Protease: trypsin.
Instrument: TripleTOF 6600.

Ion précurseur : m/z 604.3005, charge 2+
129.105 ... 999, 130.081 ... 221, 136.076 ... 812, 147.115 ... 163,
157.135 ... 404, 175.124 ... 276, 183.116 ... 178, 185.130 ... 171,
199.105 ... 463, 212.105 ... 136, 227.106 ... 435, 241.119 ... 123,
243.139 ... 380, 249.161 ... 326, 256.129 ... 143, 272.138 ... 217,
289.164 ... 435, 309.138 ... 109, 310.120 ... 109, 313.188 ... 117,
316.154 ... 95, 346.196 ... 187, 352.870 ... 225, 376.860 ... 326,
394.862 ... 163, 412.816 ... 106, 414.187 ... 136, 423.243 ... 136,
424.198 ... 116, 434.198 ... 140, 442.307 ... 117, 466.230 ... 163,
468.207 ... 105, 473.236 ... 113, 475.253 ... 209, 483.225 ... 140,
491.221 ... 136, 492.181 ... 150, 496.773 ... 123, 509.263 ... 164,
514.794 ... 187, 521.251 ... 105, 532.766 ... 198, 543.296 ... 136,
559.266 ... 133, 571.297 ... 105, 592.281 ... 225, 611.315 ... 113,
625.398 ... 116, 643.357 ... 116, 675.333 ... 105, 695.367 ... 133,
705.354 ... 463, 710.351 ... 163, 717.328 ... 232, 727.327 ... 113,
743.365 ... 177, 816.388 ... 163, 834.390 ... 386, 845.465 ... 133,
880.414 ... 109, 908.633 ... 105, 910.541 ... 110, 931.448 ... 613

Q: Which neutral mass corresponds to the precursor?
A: 1206.586 Da, found by subtracting 1.00728 from the m/z and multiplying the difference by 2.

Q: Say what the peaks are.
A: 289.164 [y2 +NR]; 491.221 [y4 +SD]; 705.354 [y6 +LT]; 834.390 [y7 +E]; 931.448 [y8 +P]; 466.230 [y8(2+)]; 272.138 [y2-17]; 816.388 [y7-18]; 249.161 [a2]; 136.076 [imm Y]

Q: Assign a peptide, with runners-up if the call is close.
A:
* YLPELTSDNR (99%)